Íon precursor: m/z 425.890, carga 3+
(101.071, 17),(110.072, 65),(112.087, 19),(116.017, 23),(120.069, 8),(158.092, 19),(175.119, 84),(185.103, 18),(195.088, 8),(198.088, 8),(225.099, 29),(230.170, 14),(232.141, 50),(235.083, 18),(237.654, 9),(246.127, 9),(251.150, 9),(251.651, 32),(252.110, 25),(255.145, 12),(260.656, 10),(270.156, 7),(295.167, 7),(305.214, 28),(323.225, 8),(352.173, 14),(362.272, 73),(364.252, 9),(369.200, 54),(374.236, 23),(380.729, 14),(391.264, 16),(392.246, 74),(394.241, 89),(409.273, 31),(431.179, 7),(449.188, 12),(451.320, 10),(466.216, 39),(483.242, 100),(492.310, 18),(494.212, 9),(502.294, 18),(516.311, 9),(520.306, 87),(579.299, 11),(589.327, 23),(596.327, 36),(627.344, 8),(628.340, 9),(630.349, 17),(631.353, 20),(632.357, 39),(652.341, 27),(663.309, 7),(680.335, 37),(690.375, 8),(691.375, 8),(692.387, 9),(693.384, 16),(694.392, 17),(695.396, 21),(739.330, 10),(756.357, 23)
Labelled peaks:
  175.119 y1
  232.141 y2
  369.200 y3
  185.103 y3²⁺
  483.242 y4
  596.327 y5
  756.357 y6
  392.246 b1
  520.306 b2
  680.335 b3
  158.092 y1-NH3
  352.173 y3-NH3
  466.216 y4-NH3
  579.299 y5-NH3
  739.330 y6-NH3
  502.294 b2-H2O
  663.309 b3-NH3
  364.252 a1
  492.310 a2
  652.341 a3
  195.088 int HG
  252.110 int NH
  101.071 immonium Q
  110.072 immonium H
  112.087 immonium R-NH3
  305.214 cleaved tag
Best candidate: [TMTpro]-SQC[Carbamidomethyl]INHGR
ID confidence: confident, 99%
Modifications: a TMTpro tag on the N-terminus and carbamidomethylation on C3
Molecular formula: C45[13C]7H87N17[15N]2O16S
Monoisotopic mass: 1274.6474 Da
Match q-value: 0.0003
Neutral mass: 1274.648 Da

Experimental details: The sample analysed here came from Arabidopsis thaliana. Digestion enzyme: trypsin. MS/MS on Q Exactive HF, fragmentation by HCD.